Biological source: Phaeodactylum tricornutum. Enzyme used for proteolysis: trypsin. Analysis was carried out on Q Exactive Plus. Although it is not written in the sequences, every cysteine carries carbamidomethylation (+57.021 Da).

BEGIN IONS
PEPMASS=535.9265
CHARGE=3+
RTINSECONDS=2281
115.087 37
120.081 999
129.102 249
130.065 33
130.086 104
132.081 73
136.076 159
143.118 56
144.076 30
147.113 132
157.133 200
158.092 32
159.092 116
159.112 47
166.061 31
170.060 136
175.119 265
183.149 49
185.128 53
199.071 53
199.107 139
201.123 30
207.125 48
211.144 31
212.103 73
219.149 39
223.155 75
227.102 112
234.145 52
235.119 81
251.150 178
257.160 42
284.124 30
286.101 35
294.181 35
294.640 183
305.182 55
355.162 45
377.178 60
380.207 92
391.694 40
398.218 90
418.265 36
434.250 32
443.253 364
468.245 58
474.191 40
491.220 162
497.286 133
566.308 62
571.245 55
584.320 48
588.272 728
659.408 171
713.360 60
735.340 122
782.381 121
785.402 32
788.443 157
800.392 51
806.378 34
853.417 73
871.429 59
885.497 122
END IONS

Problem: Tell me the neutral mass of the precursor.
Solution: 1604.758 Da, calculated as (m/z − 1.00728) × 3.

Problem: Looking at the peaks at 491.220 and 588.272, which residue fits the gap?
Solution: It works out to 97.052, which fits proline (P) (residue mass 97.053).

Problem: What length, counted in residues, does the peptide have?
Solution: Length: 14 residues.

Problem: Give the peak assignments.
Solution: 175.119 y1; 377.178 y3; 491.220 y4; 588.272 y5; 294.640 y5²⁺; 735.340 y6; 806.378 y7; 251.150 b2; 398.218 b3; 497.286 b4; 584.320 b5; 713.360 b6; 800.392 b7; 871.429 b8; 158.092 y1-NH3; 474.191 y4-NH3; 571.245 y5-NH3; 380.207 b3-H2O; 566.308 b5-H2O; 782.381 b7-H2O; 391.694 b7-H2O²⁺; 853.417 b8-H2O; 223.155 a2; 212.103 internal PN; 120.081 imm(F)

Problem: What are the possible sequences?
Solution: HLFVSESAFPNSDR
Chance of being right: 0.99
Alternative assignments: none
Likely co-fragmented peptide: ALPEGALIASK, charge 2, m/z 535.32; its peaks: 147.113 y1; 185.128 b2; 234.145 y2; 305.182 y3; 418.265 y4; 468.245 b5; 659.408 y7; 885.497 y9